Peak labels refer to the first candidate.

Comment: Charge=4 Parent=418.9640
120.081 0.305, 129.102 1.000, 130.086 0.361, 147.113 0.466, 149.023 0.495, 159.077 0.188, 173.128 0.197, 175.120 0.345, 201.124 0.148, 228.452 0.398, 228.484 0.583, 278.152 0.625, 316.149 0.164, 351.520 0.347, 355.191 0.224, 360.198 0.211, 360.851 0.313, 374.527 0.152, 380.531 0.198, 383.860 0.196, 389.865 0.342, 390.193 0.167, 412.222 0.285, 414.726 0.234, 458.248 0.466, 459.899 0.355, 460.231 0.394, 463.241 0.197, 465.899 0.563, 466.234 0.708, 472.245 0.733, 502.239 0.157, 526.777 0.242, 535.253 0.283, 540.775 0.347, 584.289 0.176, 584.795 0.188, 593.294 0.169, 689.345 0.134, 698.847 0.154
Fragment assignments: 147.11 [y1], 278.15 [y2], 593.29 [y5], 355.19 [b6++], 472.25 [b8++], 540.78 [b9++], 360.85 [b9+++], 584.29 [b10++], 389.87 [b10+++], 465.90 [b12+++], 129.10 [y1-H2O], 130.09 [y1-NH3], 463.24 [b8-H2O++], 689.35 [b12-H2O++], 316.15 [int. SLD], 120.08 [Imm-F], 466.23 [b12+++ M+1], 584.80 [b10++ M+1]
Suggested sequence: QRRPGNFSHSLDMK
Estimated confidence: 0.90
Close rivals: none found
Error: +0.3 ppm
Explained intensity: 53%
Cleavages seen: 6 of 13
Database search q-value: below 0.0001
Protein match: Acetyl-coenzyme A transporter 1 (SLC33A1, O00400)
Position in protein: 13-26
Species: Homo sapiens
Observed mass: 1671.827 Da

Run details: The biological source of the sample is Homo sapiens. Recorded for this sample: strain: HEK-293T; material: nuclear extract; extract: mNeonGreen-Trap immunoprecipitation. Proteins were cut into peptides with trypsin. Instrument used: Orbitrap Exploris 480. Fragmentation used: HCD.